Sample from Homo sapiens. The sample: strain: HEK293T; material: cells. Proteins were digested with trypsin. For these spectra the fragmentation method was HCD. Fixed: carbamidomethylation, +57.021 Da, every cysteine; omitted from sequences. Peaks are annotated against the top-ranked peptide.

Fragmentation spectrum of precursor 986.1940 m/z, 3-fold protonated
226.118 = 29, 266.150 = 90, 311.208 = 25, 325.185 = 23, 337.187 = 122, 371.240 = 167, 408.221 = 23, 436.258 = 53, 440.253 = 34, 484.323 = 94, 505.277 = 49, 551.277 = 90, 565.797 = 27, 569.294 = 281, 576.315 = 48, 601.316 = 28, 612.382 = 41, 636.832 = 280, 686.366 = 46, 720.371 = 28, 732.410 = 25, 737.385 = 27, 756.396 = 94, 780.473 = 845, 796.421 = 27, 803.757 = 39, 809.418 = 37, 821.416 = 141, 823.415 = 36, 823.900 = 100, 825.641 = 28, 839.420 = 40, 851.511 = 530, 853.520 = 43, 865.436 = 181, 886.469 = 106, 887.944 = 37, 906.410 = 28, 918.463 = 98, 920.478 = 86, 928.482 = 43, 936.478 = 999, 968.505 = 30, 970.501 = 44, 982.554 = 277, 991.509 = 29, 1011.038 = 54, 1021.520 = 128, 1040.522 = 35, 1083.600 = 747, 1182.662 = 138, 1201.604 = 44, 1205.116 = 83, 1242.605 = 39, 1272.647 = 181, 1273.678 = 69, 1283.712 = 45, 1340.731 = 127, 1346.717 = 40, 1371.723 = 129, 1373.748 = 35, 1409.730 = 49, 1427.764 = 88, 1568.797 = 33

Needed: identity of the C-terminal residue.
R, that is, arginine.

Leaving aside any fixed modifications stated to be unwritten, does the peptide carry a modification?
No, none to report.

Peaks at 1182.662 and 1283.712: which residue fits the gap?
Gap of 101.050 observed, consistent with residue mass 101.048 for threonine (T).

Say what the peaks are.
- 371.240: y3 +PVR
- 484.323: y4 +L
- 612.382: y6 +GA
- 780.473: y8 +PA
- 851.511: y9 +A
- 982.554: y10 +M
- 1083.600: y11 +T
- 1182.662: y12 +V
- 1283.712: y13 +T
- 1340.731: y14 +G
- 1427.764: y15 +S
- 1011.038: y22 2+
- 226.118: b3 +PAG
- 440.253: b5 +LT
- 569.294: b6 +E
- 737.385: b8 +PA
- 865.436: b10 +GA
- 936.478: b11 +A
- 1201.604: b14 +PPA
- 1272.647: b15 +A
- 1371.723: b16 +V
- 1568.797: y17-NH3
- 551.277: b6-H2O
- 918.463: b11-H2O
- 266.150: int APP
- 337.187: int AAPP
- 436.258: int PPAAV

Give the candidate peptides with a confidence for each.
  PAGLTEPAGAAPPAAVSASGTVTMAPAGALPVR - 0.99

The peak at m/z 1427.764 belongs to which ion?
The peak at m/z 1427.764 is assigned to y15, which represents the last 15 residues (SGTVTMAPAGALPVR), charge 1+.

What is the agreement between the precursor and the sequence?
Calculated m/z 986.1902 implies an error of +3.8 ppm.

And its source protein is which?
Transcription initiation factor TFIID subunit 4B (TAF4B, Q92750), residues 2 to 34.